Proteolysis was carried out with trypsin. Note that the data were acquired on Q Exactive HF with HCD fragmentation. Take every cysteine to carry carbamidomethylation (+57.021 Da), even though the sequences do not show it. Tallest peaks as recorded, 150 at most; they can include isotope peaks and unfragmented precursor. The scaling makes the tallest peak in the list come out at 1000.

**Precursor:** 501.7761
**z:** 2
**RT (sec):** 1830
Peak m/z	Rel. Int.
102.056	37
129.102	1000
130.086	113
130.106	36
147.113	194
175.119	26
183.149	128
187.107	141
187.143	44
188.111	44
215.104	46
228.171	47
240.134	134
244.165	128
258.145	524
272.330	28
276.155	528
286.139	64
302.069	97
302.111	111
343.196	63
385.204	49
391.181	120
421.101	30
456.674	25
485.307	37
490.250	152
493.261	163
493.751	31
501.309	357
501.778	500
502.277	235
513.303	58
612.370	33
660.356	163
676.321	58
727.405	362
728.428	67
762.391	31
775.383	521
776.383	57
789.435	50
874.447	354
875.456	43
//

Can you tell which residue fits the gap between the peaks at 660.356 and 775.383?
The gap comes to 115.027. The residue that fits is aspartate (D), residue mass 115.027.

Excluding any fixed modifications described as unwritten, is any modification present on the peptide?
No, there is none to report.

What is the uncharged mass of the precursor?
1001.538 Da, found by subtracting 1.00728 from the m/z and multiplying the difference by 2.

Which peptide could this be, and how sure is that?
1) KVDGIVDEK, 99%

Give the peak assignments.
y1-H2O+: 129.102
y2+: 276.155
y2-H2O+: 258.145
y7+: 775.383
precursor++: 501.778
b7+: 727.405
y8+: 874.447
precursor++ iso1: 502.277
y1+: 147.113
precursor-NH3++: 493.261
y6+: 660.356
y4+: 490.250
internal VD-CO: 187.107
y3+: 391.181
y1-NH3+: 130.086
internal DGI: 286.139
b3+: 343.196
b5+: 513.303
y7+ iso1: 776.383
b2+: 228.171
internal VD: 215.104
internal VD-CO iso1: 188.111
y8+ iso1: 875.456
E immonium: 102.056
a5+: 485.307
y1-H2O+ iso1: 130.106
b6+: 612.370

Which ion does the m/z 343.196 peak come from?
m/z 343.196 corresponds to b3+, i.e. the first 3 residues (KVD), charge 1+.

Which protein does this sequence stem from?
Dihydrofolate reductase (BSQ49_06330, A0A3S6QQ76, Liquorilactobacillus hordei), residues 145 to 153.

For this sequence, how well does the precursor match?
We calculate m/z 501.7769, so the error is -1.7 ppm.

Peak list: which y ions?
y1, y2, y3, y4, y6, y7 and y8.